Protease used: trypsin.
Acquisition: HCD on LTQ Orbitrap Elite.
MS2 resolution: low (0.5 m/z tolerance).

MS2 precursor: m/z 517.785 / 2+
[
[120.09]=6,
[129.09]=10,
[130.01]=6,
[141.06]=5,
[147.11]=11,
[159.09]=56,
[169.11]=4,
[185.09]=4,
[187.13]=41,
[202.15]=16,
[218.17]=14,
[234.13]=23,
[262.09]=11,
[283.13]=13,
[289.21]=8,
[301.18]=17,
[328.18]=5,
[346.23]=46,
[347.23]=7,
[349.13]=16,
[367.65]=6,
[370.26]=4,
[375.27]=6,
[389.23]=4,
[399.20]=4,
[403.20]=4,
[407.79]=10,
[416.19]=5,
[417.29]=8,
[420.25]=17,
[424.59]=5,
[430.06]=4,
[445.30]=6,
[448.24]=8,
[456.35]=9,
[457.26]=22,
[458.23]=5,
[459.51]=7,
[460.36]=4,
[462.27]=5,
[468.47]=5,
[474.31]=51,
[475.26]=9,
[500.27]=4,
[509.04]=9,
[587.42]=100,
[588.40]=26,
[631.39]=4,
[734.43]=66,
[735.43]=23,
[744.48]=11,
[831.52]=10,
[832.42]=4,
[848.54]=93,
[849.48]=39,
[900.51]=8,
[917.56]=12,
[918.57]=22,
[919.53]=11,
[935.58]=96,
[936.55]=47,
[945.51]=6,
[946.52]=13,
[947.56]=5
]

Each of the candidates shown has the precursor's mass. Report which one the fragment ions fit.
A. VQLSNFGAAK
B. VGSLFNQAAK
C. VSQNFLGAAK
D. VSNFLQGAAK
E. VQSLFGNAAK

The answer is D, VSNFLQGAAK.

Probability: 99%
Matched peaks:
- 147.11: y1
- 218.17: y2
- 289.21: y3
- 346.23: y4
- 474.31: y5
- 587.42: y6
- 734.43: y7
- 848.54: y8
- 935.58: y9
- 468.47: y9(2+)
- 187.13: b2
- 301.18: b3
- 448.24: b4
- 129.09: y1-18
- 328.18: y4-18
- 457.26: y5-17
- 831.52: y8-17
- 917.56: y9-18
- 918.57: y9-17
- 169.11: b2-18
- 283.13: b3-18
- 159.09: a2
- 420.25: a4
- 509.04: precursor-18(2+)
- 120.09: immonium F
- 458.23: y5-17 iso1
- 475.26: y5 iso1
- 588.40: y6 iso1
- 735.43: y7 iso1
- 832.42: y8-17 iso1
- 849.48: y8 iso1
- 919.53: y9-17 iso1
- 936.55: y9 iso1